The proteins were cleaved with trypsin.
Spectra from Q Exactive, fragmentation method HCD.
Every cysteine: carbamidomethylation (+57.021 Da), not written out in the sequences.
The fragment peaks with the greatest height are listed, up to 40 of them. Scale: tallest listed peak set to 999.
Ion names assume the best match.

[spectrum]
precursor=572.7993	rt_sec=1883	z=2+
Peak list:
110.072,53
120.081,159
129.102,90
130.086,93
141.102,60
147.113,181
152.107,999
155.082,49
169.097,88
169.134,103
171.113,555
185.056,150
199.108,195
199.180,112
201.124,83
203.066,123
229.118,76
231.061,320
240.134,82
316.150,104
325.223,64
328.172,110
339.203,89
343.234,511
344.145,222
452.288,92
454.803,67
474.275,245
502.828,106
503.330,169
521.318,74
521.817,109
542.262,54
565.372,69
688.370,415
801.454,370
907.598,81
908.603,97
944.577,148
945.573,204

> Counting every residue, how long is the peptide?
It has 9 residues.

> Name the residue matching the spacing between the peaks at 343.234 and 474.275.
Gap of 131.041 observed, consistent with residue mass 131.040 for methionine (M).

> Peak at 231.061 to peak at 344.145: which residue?
Spacing 113.084 -> leucine or isoleucine (L/I), residue mass 113.084.

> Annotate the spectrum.
147.113 (y1); 343.234 (y2); 474.275 (y3); 688.370 (y5); 801.454 (y6); 231.061 (b2); 344.145 (b3); 129.102 (y1-H2O); 130.086 (y1-NH3); 325.223 (y2-H2O); 203.066 (a2); 316.150 (a3); 542.262 (int(DVMK(cr)))

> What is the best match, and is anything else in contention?
DDIIDVMK(cr)K (99%)

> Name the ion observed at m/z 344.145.
m/z: 344.145 | Ion: b3 | Description: the first 3 residues (DDI), charge 1+